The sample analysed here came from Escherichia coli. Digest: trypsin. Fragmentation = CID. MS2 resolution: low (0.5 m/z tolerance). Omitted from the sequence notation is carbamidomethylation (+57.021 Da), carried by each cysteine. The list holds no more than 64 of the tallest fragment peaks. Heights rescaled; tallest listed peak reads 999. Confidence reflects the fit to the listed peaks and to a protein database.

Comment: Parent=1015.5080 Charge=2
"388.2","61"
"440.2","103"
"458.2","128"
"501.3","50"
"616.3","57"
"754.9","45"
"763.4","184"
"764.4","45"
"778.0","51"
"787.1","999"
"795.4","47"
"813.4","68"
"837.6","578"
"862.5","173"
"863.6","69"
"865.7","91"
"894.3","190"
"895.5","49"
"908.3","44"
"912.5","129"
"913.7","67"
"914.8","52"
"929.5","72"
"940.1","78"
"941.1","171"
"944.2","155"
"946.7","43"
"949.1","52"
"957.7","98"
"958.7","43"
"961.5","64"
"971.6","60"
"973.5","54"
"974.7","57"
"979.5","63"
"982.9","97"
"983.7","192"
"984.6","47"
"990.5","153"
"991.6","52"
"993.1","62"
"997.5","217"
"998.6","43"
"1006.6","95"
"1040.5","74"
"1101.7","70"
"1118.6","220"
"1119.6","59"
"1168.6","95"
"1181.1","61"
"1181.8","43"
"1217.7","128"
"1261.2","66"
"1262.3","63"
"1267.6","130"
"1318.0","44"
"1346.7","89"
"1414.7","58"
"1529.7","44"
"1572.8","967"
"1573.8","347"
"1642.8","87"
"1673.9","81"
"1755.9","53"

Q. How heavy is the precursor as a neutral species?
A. In daltons, 2029.001, from (m/z − 1.00728) × 2.

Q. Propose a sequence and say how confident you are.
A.
- DGALTPEEVQQVM(+15.99)DLLQK, 0.99

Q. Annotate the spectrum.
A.
m/z 388.2: y3
m/z 501.3: y4
m/z 616.3: y5
m/z 763.4: y6
m/z 862.5: y7
m/z 990.5: y8
m/z 1118.6: y9
m/z 1217.7: y10
m/z 1346.7: y11
m/z 1572.8: y13
m/z 787.1: y13 2+
m/z 1673.9: y14
m/z 837.6: y14 2+
m/z 929.5: y16 2+
m/z 458.2: b5
m/z 813.4: b8
m/z 912.5: b9
m/z 1040.5: b10
m/z 1168.6: b11
m/z 1267.6: b12
m/z 1414.7: b13
m/z 1529.7: b14
m/z 1642.8: b15
m/z 1755.9: b16
m/z 973.5: y8-NH3
m/z 1101.7: y9-NH3
m/z 778.0: y13-H2O 2+
m/z 440.2: b5-H2O
m/z 795.4: b8-H2O
m/z 894.3: y15 2+ or b9-H2O
m/z 1006.6: precursor-H2O 2+
m/z 764.4: y6 isotope
m/z 863.6: y7 isotope
m/z 913.7: b9 isotope
m/z 991.6: y8 isotope
m/z 1119.6: y9 isotope
m/z 1573.8: y13 isotope

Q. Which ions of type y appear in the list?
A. y3, y4, y5, y6, y7, y8, y9, y10, y11, y13, y14 and y16.

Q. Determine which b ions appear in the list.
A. b5, b8, b9, b10, b11, b12, b13, b14, b15 and b16.

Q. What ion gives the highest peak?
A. The peak at m/z 787.1 belongs to y13 2+, i.e. the last 13 residues (PEEVQQVMDLLQK), charge 2+.

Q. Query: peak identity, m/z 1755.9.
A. Ion b16 is the peak at m/z 1755.9: the first 16 residues (DGALTPEEVQQVMDLL), charge 1+.